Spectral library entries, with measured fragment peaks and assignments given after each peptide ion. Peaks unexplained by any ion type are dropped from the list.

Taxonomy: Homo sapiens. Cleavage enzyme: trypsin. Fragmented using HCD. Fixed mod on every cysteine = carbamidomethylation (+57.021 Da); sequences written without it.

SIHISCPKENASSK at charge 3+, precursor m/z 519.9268
-----
110.071 73 Imm-H
129.102 62 y1-18
130.086 19 y1-17
133.042 7 Imm-C(cam)
147.112 23 y1
173.128 97 a2
201.123 11 b2
223.155 34 internal IH-28
226.153 10 internal PK
234.145 14 y2
251.149 32 internal IH
320.170 18 b3-18
338.181 35 b3
430.726 13 y8^2
451.265 7 b4
453.220 100 y12^3
490.915 6 y13^3
498.215 8 internal HISC
506.258 10 y5
510.739 6 y9^2
554.254 23 y10^2
610.799 39 y11^2
635.295 16 y6
670.317 5 y12-18^2
679.326 51 y12^2
860.444 22 y8
1107.505 16 y10
-----
Confidence in the match: 99%

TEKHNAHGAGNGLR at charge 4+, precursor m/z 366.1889
-----
101.071 17 internal GA-28
110.071 52 Imm-H
129.066 14 internal GA
144.605 9 y2^2
158.092 16 y1-17
173.116 10 y3^2
175.119 100 y1
203.102 66 a2
231.097 19 b2
252.108 9 internal HN
273.468 34 b7^3
288.203 33 y2
292.475 23 b8^3
323.145 10 internal HNA
345.224 92 y3
361.931 24 precursor-17^4
362.182 17 precursor-17^4 iso1
382.693 12 y8-17^2
400.693 10 b7-18^2
409.698 18 b7^2
429.204 17 b8-18^2
438.209 50 b8^2
442.242 17 y4-17
459.267 22 y4
473.728 13 b9^2
475.233 14 y10-17^2
499.261 84 y5-17
502.238 41 b10^2
516.288 39 y5
543.762 23 y11-17^2
552.275 10 y11^2
559.259 9 b11^2
570.298 16 y6-17
627.319 34 y7-17
644.346 13 y7
-----
Confidence in the match: 99%

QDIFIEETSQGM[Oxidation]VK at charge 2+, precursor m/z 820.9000
-----
120.082 37 Imm-F
129.104 6 y1-18
130.087 4 y1-17
147.114 7 y1
216.099 7 a2
226.083 23 b2-18
227.067 8 b2-17
244.095 97 b2
339.169 8 b3-18
357.180 93 b3
450.241 7 y4
487.224 26 b4-17
504.252 33 b4
665.333 14 y6
766.385 38 y7
811.894 32 precursor-18^2
812.395 35 precursor-17^2
895.427 40 y8
960.476 38 y9-64
1024.470 100 y9
1137.554 55 y10
1220.628 28 y11-64
1284.630 42 y11
-----
Confidence in the match: 99%

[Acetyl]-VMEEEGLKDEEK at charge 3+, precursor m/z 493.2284
-----
102.055 16 Imm-E
129.102 100 y1-18
130.086 25 y1-17
147.113 32 y1
258.145 17 y2-18
273.126 25 b2
276.156 23 y2
324.663 8 y5^2
402.168 11 b3
409.715 18 y7^2
474.237 12 y8^2
520.224 18 y4
531.210 13 b4
537.240 13 b9^2
601.764 7 b10^2
602.267 10 b10^2 iso1
603.279 23 y10^2
648.319 16 y5
660.254 9 b5
717.275 21 b6
818.421 8 y7
-----
Confidence in the match: 99%